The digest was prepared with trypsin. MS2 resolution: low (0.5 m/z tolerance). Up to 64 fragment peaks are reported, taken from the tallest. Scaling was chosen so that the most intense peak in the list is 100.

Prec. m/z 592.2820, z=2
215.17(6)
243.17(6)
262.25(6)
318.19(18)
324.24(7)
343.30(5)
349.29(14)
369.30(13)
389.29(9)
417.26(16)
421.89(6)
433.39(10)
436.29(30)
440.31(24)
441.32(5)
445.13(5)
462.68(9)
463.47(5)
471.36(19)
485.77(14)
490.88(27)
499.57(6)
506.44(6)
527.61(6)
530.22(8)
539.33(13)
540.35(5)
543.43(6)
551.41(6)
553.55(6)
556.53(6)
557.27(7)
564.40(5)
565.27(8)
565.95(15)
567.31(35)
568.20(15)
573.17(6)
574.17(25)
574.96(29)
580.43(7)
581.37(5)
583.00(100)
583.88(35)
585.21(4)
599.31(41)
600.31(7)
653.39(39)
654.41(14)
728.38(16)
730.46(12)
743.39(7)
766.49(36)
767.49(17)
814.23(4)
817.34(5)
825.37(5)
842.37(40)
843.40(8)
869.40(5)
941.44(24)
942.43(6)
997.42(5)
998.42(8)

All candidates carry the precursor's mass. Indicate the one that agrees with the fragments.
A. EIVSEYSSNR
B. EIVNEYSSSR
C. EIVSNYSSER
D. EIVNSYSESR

Option B. Count of matched b and y ions: 7 for A, 12 for B, 7 for C and 9 for D.

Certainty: 0.99
Assigned peaks:
ion	m/z
y2 +SR	262.25
y3 +S	349.29
y4 +S	436.29
y5 +Y	599.31
y6 +E	728.38
y7 +N	842.37
y7^2+	421.89
y8 +V	941.44
y8^2+	471.36
b2 +EI	243.17
b5 +VNE	585.21
y7-17	825.37
b3-18	324.24
b5-18	567.31
b6-18	730.46
b7-18	817.34
a2	215.17
prec-18^2+	583.00
b5-18 isotope	568.20
y5 isotope	600.31
y7 isotope	843.40
y8 isotope	942.43